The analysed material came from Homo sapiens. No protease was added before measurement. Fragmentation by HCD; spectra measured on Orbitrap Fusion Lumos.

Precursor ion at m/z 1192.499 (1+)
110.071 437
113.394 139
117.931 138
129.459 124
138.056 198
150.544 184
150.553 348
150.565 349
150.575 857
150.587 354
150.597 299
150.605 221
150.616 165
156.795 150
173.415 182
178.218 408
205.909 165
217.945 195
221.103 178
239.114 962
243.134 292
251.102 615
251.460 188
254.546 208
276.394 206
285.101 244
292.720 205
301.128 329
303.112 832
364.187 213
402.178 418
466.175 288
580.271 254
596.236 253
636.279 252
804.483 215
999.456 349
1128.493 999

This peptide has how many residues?
Residues: 9.

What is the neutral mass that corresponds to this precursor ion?
Neutral mass: 1191.492 Da; formula: (m/z − 1.00728) × 1.

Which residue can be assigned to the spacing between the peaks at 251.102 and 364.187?
The gap equals 113.085 and corresponds to leucine or isoleucine (L/I), which has a residue mass of 113.084.

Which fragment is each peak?
303.112 y2 +HM(ox)
466.175 y3 +Y
251.102 b2 +SY
364.187 b3 +L
239.114 y2-64
285.101 y2-18
402.178 y3-64
636.279 y5-64
1128.493 p-64
110.071 H immonium

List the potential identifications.
SYLESFYHM(ox)
ID confidence: 0.99